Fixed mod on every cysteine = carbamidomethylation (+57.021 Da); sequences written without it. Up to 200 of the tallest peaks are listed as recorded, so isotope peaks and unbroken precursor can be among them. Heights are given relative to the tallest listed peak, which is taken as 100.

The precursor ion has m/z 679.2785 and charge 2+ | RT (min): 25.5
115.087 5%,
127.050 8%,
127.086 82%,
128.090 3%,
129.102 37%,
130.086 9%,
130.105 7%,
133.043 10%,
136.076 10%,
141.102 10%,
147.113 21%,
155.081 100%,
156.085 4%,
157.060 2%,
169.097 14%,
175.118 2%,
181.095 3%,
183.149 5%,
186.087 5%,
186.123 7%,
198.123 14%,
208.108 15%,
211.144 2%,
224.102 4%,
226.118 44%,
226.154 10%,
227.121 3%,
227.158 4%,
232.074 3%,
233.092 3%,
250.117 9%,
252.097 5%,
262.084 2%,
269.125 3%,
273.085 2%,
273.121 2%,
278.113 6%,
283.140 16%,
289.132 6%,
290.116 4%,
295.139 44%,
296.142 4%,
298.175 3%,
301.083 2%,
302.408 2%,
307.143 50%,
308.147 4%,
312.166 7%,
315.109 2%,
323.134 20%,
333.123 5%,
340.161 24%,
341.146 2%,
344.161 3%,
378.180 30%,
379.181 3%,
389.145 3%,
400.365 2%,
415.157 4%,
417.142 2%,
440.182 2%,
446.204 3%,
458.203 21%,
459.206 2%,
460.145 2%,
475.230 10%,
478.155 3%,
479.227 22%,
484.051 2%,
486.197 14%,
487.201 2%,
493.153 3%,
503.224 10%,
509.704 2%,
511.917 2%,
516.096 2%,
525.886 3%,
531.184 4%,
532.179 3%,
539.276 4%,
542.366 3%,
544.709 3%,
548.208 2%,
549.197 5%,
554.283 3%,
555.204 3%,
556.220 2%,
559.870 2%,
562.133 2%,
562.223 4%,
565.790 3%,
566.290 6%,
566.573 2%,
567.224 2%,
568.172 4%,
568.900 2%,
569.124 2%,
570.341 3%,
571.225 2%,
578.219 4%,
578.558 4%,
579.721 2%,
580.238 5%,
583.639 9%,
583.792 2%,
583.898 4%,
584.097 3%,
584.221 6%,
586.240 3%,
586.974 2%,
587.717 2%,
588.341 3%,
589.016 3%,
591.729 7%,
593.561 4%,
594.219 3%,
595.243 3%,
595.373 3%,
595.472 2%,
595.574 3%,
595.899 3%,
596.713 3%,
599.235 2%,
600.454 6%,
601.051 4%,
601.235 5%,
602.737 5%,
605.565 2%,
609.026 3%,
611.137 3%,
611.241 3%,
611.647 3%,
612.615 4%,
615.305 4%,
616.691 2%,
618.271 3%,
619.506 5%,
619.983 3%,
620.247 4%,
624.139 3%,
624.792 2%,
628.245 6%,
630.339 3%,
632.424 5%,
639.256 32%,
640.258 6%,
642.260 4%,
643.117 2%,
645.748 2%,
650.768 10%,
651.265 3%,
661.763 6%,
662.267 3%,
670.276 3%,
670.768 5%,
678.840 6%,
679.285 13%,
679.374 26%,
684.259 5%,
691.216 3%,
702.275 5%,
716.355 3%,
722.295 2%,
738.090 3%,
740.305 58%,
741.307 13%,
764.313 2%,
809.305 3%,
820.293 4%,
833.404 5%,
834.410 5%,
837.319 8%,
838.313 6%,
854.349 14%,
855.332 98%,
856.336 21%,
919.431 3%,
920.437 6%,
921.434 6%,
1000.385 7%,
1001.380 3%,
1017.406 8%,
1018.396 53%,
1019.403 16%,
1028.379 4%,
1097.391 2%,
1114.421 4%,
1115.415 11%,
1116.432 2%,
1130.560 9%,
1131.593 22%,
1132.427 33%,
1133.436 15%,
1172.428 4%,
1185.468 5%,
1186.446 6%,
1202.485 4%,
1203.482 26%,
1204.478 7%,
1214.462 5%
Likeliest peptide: GPANYN(deam)TCTACK 99%
Mods: deamidation on N6 | Formula: C54H84N16O21S2 | Precursor error: -1.0 ppm | Matched intensity: 64% | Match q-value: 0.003 | Measured neutral mass: 1356.542 Da | Order taken from the database: none
Explained peaks:
  127.086 a2
  128.090 a2 isotope
  129.102 y1-H2O
  130.086 y1-NH3
  130.105 y1-H2O isotope
  133.043 immonium C(cam)
  136.076 immonium Y
  141.102 int(PA-CO)
  147.113 y1
  155.081 b2
  156.085 b2 isotope
  169.097 int(PA)
  186.087 int(AN)
  198.123 a3
  208.108 b3-H2O
  226.118 b3
  227.121 b3 isotope
  232.074 int(AC)
  250.117 int(NY-CO)
  262.084 int(TC)
  278.113 int(NY)
  283.140 int(PAN)
  289.132 y2-H2O
  290.116 y2-NH3
  307.143 y2
  308.147 y2 isotope
  312.166 a4
  315.109 int(CTA-H2O)
  323.134 b4-NH3
  333.123 int(CTA)
  340.161 b4
  378.180 y3
  379.181 y3 isotope
  446.204 int(PANY)
  475.230 a5
  478.155 int(N(deam)TCT)
  479.227 y4
  486.197 b5-NH3
  487.201 b5-NH3 isotope
  493.153 int(CTAC)
  503.224 b5
  509.704 y8(2+)
  639.256 y5
  640.258 y5 isotope
  642.260 y11-NH3(2+)
  650.768 y11(2+)
  651.265 y11(2+) isotope
  662.267 int(PANYN(deam)T)
  670.276 precursor-H2O(2+)
  670.768 precursor-NH3(2+)
  679.285 precursor(2+)
  702.275 b7-NH3
  722.295 y6-H2O
  740.305 y6
  741.307 y6 isotope
  837.319 y7-H2O
  838.313 y7-H2O isotope
  855.332 y7
  856.336 y7 isotope
  1000.385 y8-H2O
  1001.380 y8-H2O isotope
  1018.396 y8
  1019.403 y8 isotope
  1114.421 y9-H2O
  1115.415 y9-NH3
  1116.432 y9-NH3 isotope
  1185.468 y10-H2O
  1186.446 y10-NH3
  1203.482 y10
  1204.478 y10 isotope

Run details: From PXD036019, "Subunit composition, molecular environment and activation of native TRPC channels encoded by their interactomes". The study covers Mus musculus and Rattus norvegicus. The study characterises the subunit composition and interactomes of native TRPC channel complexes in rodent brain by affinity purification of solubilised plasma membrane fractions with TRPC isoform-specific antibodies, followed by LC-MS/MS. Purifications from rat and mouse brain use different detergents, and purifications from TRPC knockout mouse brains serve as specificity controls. Digestion of the proteins employed trypsin.